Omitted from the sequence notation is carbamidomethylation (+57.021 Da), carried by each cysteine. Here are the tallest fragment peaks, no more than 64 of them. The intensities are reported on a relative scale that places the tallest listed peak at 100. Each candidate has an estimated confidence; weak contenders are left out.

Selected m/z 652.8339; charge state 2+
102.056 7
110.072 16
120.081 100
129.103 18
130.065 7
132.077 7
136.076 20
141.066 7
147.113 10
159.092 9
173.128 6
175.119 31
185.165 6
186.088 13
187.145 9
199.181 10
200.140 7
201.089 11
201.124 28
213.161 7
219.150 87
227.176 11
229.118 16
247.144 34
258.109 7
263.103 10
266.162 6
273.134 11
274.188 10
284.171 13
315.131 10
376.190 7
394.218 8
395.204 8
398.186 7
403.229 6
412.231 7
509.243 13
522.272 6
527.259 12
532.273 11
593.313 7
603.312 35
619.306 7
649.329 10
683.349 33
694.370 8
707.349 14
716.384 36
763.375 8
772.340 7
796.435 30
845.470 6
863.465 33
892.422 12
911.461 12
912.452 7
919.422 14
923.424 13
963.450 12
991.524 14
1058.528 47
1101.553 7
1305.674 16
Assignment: FVFDLGVDQHK
Conf.: very high
Modified residues: none
Precursor error: -2.2 ppm
Bond coverage: 8 of 10
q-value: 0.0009
Measured neutral mass: 1303.653 Da
Residues whose order the peaks leave open: F1-V2, G6-V7
Fragment annotation:
m/z 147.113: y(1)
m/z 284.171: y(2)
m/z 412.231: y(3)
m/z 527.259: y(4)
m/z 683.349: y(6)
m/z 796.435: y(7)
m/z 911.461: y(8)
m/z 1058.528: y(9)
m/z 247.144: b(2)
m/z 394.218: b(3)
m/z 509.243: b(4)
m/z 129.103: y(1)-H2O
m/z 266.162: y(2)-H2O
m/z 395.204: y(3)-NH3
m/z 219.150: a(2)
m/z 201.124: internal DL-CO
m/z 229.118: internal DL
m/z 263.103: internal FD
m/z 376.190: internal FDL
m/z 110.072: H immonium
m/z 120.081: F immonium

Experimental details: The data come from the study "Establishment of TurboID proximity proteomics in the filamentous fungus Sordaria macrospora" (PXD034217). The sample was prepared from Sordaria macrospora. Recorded for this sample: material: mycelium; medium: Sordaria Westergaard's medium with 50 nM biotin and 40 mg/L arginine; time: 4 days growth; treatment: biotin boost 10 µM, 30 min; extract: biotin affinity purification (Strep-Tactin). Digested with trypsin. Analysis was carried out on Q Exactive HF. Charge deconvolution was applied to those fragments whose charge was readable.